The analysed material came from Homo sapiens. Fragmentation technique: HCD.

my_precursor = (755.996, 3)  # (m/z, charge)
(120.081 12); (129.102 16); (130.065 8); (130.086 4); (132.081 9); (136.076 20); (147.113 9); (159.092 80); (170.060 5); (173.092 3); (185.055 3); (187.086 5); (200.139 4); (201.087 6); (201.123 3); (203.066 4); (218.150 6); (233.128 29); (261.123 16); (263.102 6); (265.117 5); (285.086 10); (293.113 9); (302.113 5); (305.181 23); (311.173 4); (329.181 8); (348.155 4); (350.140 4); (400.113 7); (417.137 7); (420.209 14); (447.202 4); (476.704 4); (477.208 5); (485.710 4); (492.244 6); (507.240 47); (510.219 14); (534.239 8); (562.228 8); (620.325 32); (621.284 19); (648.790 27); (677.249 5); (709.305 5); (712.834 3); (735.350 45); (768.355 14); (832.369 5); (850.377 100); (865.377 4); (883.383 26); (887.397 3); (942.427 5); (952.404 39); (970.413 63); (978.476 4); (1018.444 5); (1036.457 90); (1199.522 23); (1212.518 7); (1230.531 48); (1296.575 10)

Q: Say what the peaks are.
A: y8 (850.377); y9 (1036.457); W immonium (159.092); b8 (970.413); b10 (1230.531); y5 (507.240); y7 (735.350); b8-H2O (952.404); y6 (620.325); int PY-CO (233.128); y11²⁺ (648.790); b7 (883.383); y3 (305.181); y10 (1199.522); Y immonium (136.076); b5 (621.284); y1-H2O (129.102); int PY (261.123); y9-NH3²⁺ (510.219); y4 (420.209); b6 (768.355); F immonium (120.081); y11 (1296.575); y1 (147.113); int EY (293.113); b3 (329.181); int PYWD (562.228); b9²⁺ (534.239); b10-H2O (1212.518); int WDD (417.137); int FD (263.102); y2 (218.150); int AE (201.087); b4 (492.244); y9-H2O (1018.444); y8-H2O (832.369); int WD (302.113); int EY-CO (265.117); b8-H2O²⁺ 13C (477.208); b2 (200.139); b8-H2O²⁺ (476.704); int SPY (348.155); b3-H2O (311.173); b7-H2O (865.377); int PYW (447.202); b8²⁺ (485.710); int DS (203.066); y1-NH3 (130.086); int AE-CO (173.092); int DS-H2O (185.055); y2-NH3 (201.123)

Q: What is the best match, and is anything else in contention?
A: KAEYEFDSPYWDDISDSAK (high, 99%)

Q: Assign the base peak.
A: That's y8 at m/z 850.377, in other words the last 8 residues (DDISDSAK), charge 1+.

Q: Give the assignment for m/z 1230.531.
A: m/z 1230.531 is b10: the first 10 residues (KAEYEFDSPY), charge 1+.